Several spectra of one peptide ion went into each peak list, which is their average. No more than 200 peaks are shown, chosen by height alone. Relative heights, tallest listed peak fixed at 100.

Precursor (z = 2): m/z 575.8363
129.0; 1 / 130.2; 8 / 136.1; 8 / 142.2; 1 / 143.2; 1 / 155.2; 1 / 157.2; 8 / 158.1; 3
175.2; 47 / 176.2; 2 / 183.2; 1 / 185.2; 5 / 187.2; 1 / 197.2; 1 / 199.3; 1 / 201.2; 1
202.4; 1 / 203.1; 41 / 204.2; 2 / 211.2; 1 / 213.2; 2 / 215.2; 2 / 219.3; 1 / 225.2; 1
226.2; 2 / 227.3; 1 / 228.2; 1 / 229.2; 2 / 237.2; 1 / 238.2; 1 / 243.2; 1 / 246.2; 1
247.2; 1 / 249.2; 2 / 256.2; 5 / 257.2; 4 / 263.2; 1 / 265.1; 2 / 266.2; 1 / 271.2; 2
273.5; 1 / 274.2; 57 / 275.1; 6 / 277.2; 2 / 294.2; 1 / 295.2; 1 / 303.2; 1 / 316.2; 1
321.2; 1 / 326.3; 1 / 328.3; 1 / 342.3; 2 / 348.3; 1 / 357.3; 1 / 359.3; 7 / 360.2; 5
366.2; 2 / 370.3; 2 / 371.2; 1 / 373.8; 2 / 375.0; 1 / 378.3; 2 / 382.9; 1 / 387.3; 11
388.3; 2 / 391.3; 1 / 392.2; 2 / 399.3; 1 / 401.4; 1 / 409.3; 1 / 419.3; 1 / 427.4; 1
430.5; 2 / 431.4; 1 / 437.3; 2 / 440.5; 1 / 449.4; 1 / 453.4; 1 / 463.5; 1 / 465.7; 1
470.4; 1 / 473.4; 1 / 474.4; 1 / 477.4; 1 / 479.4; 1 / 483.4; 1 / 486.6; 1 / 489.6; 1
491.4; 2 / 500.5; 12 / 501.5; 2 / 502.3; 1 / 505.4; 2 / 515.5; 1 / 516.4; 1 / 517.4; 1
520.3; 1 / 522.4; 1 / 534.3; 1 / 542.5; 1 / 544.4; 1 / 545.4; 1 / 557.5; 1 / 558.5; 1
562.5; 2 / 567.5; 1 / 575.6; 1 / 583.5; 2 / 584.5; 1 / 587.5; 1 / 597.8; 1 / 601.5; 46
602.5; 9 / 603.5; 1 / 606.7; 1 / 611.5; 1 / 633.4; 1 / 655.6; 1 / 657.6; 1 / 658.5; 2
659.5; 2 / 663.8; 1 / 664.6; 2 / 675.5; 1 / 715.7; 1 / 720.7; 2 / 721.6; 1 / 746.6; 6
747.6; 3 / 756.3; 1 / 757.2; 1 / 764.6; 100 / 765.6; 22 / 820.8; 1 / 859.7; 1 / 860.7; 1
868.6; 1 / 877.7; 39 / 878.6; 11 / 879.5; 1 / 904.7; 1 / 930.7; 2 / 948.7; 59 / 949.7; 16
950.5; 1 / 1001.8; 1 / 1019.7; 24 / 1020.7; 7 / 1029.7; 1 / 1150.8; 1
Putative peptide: MAALYTLIVR (0.99)
Chemical formula: C53H91N13O13S | Intensity explained: 76% | Cleavages seen: 6 of 9
Identified fragments:
y6 764.6
y8 948.7
b3 or y2 274.2
a2 or y1 175.2
y5 601.5
b2 203.1
y7 877.7
y9 1019.7
y6+i 765.6
y8+i 949.7
y4 500.5
b4 or y3 387.3
y7+i 878.6
y5+i 602.5
y1-18 157.2
Y immonium 136.1
a4 359.3
y9+i 1020.7
b3-18 256.2
b2-18 185.2
y3-17 370.3
y4+i 501.5
y3-17+i 371.2

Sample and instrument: Biological source: Zea mays. Precursor fragmentation: HCD. Low-resolution MS/MS; allow 0.5 m/z on fragment masses.